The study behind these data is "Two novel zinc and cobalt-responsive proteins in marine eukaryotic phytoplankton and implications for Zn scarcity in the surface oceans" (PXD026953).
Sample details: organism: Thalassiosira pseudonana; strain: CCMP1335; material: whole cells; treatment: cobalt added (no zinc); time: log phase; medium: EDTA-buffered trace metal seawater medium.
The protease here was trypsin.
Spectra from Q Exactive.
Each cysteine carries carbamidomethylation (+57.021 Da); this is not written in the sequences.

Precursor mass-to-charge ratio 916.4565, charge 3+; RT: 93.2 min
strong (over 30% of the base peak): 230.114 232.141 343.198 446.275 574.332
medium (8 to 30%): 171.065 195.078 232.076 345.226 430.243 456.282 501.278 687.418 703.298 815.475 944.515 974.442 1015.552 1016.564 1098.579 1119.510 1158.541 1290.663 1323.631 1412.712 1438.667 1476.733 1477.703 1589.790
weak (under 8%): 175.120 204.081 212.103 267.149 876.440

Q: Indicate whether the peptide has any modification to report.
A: Yep: oxidation on M17.

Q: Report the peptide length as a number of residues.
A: 26 residues long.

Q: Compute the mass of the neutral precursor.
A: Neutral mass: 2746.348 Da; formula: (m/z − 1.00728) × 3.

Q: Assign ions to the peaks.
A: 175.120 [y1+]; 212.103 [b2-H2O+]; 230.114 [b2+]; 232.141 [y2+]; 343.198 [b3+]; 345.226 [y3+]; 446.275 [y4+]; 456.282 [b4+]; 574.332 [y5+]; 687.418 [y6+]; 815.475 [y7+]; 944.515 [y8+]; 974.442 [b10+]; 1015.552 [y9+]; 1290.663 [y11+]; 1412.712 [y13-CH4SO+]; 1476.733 [y13+]; 1589.790 [y14+]

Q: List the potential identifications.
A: TQILSGSDGDIALGEQM[Oxidation]AEQIQTIGR, probability 99%
Further peaks fit a co-eluting peptide: CAYDGAFGDDFLAPTGR [z=2] - 232.076 [b2+]; 430.243 [y4+]; 501.278 [y5+]; 1323.631 [y13+]; 1438.667 [y14+]